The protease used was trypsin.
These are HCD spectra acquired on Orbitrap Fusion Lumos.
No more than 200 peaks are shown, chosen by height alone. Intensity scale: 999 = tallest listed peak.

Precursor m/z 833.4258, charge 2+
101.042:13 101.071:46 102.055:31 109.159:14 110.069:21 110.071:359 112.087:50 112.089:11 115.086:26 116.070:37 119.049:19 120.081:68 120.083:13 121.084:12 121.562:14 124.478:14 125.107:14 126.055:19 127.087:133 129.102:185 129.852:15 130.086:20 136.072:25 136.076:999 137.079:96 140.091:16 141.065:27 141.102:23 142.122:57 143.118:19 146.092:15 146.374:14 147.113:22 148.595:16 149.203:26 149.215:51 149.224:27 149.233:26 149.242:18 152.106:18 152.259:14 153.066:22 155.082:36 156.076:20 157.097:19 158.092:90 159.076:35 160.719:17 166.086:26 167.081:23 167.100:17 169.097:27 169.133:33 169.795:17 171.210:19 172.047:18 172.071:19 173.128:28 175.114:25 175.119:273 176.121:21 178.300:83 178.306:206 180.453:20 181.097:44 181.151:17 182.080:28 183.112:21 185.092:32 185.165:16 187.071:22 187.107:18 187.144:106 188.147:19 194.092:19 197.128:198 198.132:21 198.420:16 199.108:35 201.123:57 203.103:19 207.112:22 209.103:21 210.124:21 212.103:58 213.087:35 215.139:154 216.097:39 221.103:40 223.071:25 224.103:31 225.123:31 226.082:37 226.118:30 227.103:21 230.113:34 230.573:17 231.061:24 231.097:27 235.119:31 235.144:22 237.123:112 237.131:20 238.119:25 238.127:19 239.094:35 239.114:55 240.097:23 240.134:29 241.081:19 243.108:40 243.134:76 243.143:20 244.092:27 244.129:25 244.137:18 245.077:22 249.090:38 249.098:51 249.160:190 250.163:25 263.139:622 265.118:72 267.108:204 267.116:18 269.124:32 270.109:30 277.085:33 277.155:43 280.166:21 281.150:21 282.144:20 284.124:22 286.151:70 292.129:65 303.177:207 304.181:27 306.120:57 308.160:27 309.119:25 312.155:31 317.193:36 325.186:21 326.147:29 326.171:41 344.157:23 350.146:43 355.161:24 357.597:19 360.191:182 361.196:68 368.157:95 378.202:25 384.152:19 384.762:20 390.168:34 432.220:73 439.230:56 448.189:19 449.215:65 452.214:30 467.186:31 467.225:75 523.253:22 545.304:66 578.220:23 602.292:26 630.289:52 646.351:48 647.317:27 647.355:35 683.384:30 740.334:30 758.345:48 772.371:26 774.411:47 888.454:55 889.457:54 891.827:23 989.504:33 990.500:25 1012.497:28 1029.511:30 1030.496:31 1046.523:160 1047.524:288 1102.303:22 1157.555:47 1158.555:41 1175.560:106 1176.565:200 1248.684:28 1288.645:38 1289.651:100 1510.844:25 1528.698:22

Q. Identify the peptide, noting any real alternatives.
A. LTYLEGTNQTLEQR
Assignment confidence: 0.99

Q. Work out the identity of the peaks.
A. y1 = 175.119, y2 = 303.177, y3 = 432.220, y4 = 545.304, y5 = 646.351, y6 = 774.411, y7 = 888.454, y8 = 989.504, y9 = 1046.523, y10 = 1175.560, y11 = 1288.645, b2 = 215.139, b3 = 378.202, y1-NH3 = 158.092, y2-NH3 = 286.151, y10-H2O = 1157.555, b2-H2O = 197.128, b3-H2O = 360.191, a2 = 187.144, int TNQ-H2O = 326.147, int TNQ = 344.157, immonium Q = 101.071, immonium E = 102.055, immonium R-NH3 = 112.087, immonium Y = 136.076, immonium Y M+1 = 137.079, y1 M+1 = 176.121, a2 M+1 = 188.147, b2-H2O M+1 = 198.132, y2 M+1 = 304.181, b3-H2O M+1 = 361.196, y5 M+1 = 647.355, y7 M+1 = 889.457, y8 M+1 = 990.500, y10-H2O M+1 = 1158.555

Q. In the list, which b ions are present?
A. b2 and b3.

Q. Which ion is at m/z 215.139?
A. The peak at m/z 215.139 is assigned to b2, which represents the first 2 residues (LT), charge 1+.

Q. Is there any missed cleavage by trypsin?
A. There are none.